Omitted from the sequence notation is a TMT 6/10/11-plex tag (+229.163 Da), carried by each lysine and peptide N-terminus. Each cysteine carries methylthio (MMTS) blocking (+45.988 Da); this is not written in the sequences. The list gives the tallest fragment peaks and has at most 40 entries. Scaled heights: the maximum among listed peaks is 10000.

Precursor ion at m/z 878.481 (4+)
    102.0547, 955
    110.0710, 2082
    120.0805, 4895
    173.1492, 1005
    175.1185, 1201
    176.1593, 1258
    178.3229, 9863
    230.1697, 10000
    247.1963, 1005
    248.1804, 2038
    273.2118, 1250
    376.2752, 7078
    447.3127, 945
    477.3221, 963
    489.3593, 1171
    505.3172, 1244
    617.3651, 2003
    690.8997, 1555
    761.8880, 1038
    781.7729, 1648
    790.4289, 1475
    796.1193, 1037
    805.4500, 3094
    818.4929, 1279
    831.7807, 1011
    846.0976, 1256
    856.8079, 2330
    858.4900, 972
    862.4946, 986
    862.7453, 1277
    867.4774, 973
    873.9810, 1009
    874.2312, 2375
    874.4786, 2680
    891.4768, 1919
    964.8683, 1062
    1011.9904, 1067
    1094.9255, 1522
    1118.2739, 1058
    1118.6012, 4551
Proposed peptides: {"AELSEGKCAELEEELKTVTNNLK": "90%"}
Cleavages seen: 6 of 22
Order not fixed by the main ion series: A1-E10, L11-E14, L15-K16, T17-V18, T19-N21
What each peak is:
    102.0547, 955 <immonium E>
    110.0710, 2082 <?>
    120.0805, 4895 <?>
    173.1492, 1005 <?>
    175.1185, 1201 <?>
    176.1593, 1258 <?>
    178.3229, 9863 <?>
    230.1697, 10000 <cleaved tag>
    247.1963, 1005 <?>
    248.1804, 2038 <?>
    273.2118, 1250 <a1>
    376.2752, 7078 <y1>
    447.3127, 945 <?>
    477.3221, 963 <?>
    489.3593, 1171 <y2>
    505.3172, 1244 <?>
    617.3651, 2003 <?>
    690.8997, 1555 <?>
    761.8880, 1038 <b10^2>
    781.7729, 1648 <?>
    790.4289, 1475 <?>
    796.1193, 1037 <?>
    805.4500, 3094 <?>
    818.4929, 1279 <y5>
    831.7807, 1011 <b16^3>
    846.0976, 1256 <?>
    856.8079, 2330 <?>
    858.4900, 972 <?>
    862.4946, 986 <?>
    862.7453, 1277 <?>
    867.4774, 973 <?>
    873.9810, 1009 <prec-H2O^4>
    874.2312, 2375 <prec-NH3^4>
    874.4786, 2680 <prec-NH3^4+i>
    891.4768, 1919 <?>
    964.8683, 1062 <?>
    1011.9904, 1067 <b14^2>
    1094.9255, 1522 <?>
    1118.2739, 1058 <?>
    1118.6012, 4551 <?>

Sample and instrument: The sample is from Mus musculus. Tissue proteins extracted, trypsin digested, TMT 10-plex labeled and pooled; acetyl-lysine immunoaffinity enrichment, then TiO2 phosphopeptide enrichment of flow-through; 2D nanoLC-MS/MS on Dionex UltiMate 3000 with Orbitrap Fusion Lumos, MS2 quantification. Proteins were digested with trypsin. The peptides were measured on Orbitrap Fusion Lumos.